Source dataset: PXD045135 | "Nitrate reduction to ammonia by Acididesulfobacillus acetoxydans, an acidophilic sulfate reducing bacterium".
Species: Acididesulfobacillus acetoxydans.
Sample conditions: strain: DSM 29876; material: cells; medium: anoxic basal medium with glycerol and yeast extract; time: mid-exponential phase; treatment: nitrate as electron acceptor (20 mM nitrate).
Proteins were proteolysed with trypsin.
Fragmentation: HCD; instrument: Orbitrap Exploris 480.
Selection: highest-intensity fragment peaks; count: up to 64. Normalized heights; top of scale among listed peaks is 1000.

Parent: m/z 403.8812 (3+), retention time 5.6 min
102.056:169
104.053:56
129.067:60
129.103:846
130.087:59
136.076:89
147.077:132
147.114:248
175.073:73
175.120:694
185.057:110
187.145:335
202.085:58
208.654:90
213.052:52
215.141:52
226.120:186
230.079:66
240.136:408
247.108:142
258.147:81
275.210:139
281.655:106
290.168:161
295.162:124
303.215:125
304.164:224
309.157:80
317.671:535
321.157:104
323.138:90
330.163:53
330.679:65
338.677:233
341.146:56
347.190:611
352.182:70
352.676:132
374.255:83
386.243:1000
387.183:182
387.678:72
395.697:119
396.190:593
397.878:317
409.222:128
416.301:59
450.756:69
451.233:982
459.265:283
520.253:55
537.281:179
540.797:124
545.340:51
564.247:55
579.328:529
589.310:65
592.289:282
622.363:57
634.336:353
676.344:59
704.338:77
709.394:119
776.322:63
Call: EYSREEIKR
Confidence: very high
Chemical formula: C51H84N16O18
Calculated mass: 1208.6149 Da
Explained intensity: 17%
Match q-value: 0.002
Precursor neutral mass: 1208.622 Da
Labelled peaks:
ion	m/z
y1	175.120
prec-H2O+++	397.878
y7++	459.265
a1	102.056
y2	303.215
y8++	540.797
y3++	208.654
immonium Y	136.076
y7-NH3++	450.756
b6-H2O	776.322
y3	416.301
y4	545.340